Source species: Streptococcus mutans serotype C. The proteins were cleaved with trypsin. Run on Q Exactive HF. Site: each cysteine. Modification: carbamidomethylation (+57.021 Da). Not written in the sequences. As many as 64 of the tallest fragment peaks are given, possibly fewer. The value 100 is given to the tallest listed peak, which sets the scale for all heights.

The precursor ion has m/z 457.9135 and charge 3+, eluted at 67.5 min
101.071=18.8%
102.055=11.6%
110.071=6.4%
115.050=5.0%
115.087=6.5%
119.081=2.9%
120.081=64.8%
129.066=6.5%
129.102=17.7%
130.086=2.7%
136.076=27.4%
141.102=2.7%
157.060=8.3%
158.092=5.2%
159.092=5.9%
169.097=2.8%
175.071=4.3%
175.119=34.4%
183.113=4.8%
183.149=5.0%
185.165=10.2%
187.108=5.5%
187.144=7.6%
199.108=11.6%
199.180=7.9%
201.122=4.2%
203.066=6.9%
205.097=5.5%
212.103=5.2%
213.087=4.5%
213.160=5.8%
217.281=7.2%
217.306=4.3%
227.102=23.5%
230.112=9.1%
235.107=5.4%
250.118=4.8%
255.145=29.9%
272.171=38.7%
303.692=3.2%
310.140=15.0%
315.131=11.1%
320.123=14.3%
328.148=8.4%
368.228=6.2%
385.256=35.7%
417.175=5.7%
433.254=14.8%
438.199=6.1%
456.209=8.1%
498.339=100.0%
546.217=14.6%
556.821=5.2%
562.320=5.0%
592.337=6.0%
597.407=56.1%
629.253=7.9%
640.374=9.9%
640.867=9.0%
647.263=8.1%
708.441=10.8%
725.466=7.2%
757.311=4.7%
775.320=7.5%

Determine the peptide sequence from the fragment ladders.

Neutral precursor mass: 1370.719 Da, from m/z 457.9135 at charge 3+.

The y ladder begins at 19.018 (water plus a proton) and is read from the C-terminus:
y1 175.119: +156.101 = R
y2 272.171: +97.052 = P
y3 385.256: +113.085 = L/I
y4 498.339: +113.083 = L/I
y5 597.407: +99.068 = V
y6 725.466: +128.059 = Q
From the end of the y ladder to the whole peptide (MH+): 646.26 = an unread stretch

Start at 1.007 (a proton) and follow the b series from the N-terminus:
b2 205.097: +204.090 = possibly F + G (order not shown)
b3 320.123: +115.026 = D
b4 417.175: +97.052 = P
b5 546.217: +129.042 = E
b6 647.263: +101.046 = T
b7 775.320: +128.057 = Q

Putting the steps together: [204.090]DPETQVLLPR. This is not a full sequence. I and L are not distinguished.

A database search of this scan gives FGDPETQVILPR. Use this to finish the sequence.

FG weighs 204.090, for the gap of 204.090.
The peptide's calculated mass is 1370.719 Da.

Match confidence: 99%
Fragment matches: 101.071 imm. Q, 102.055 imm. E, 120.081 imm. F, 158.092 y1-NH3, 175.119 y1, 185.165 VI-CO internal, 199.108 PE-CO internal, 205.097 b2, 212.103 TQ-H2O internal, 213.087 DP internal, 213.160 VI internal, 227.102 PE internal, 230.112 TQ internal, 255.145 y2-NH3, 272.171 y2, 310.140 PET-H2O internal, 320.123 b3, 328.148 PET internal, 368.228 y3-NH3, 385.256 y3, 417.175 b4, 456.209 PETQ internal, 498.339 y4, 546.217 b5, 597.407 y5, 629.253 b6-H2O, 647.263 b6, 708.441 y6-NH3, 725.466 y6, 757.311 b7-H2O, 775.320 b7